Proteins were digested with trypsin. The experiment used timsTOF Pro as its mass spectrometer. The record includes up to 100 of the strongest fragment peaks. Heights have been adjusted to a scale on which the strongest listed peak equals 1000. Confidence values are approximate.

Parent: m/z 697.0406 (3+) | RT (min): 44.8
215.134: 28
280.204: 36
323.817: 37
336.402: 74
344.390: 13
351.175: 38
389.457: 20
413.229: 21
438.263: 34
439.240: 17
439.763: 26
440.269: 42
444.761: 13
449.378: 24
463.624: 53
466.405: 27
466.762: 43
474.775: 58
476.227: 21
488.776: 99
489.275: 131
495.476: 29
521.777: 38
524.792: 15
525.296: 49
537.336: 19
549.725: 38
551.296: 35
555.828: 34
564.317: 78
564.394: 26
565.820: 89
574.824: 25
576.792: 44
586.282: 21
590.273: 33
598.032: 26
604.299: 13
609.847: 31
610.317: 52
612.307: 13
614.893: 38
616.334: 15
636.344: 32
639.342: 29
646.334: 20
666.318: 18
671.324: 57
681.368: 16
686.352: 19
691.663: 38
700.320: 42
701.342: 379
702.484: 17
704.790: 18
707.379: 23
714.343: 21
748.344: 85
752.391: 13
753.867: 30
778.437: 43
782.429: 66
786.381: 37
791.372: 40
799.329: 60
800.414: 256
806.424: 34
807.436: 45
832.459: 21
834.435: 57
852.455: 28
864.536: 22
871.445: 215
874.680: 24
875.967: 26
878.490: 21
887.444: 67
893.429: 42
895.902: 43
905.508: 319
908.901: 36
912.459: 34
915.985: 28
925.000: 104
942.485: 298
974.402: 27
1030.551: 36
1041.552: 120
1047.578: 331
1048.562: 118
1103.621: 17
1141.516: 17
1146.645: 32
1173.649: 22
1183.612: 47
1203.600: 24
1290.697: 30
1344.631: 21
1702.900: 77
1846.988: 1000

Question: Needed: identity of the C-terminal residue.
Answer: Lysine [K].

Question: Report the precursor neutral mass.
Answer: Computed: 2088.100 Da. Method: (m/z − 1.00728) × 3.

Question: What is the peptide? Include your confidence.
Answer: EIPADKPTPVVAAVPQAEEK (0.99)

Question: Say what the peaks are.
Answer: 476.227 y4, 604.299 y5, 701.342 y6, 351.175 y6++, 800.414 y7, 871.445 y8, 942.485 y9, 1041.552 y10, 782.429 y15++, 1846.988 y18, 616.334 y18+++, 852.455 b8, 1048.562 b10, 524.792 b10++, 609.847 b12++, 807.436 b16++, 586.282 y5-H2O, 636.344 b6-H2O, 834.435 b8-H2O, 1030.551 b10-H2O, 215.134 a2, 537.336 internal-PVVAAV, 610.317 internal-PADKPT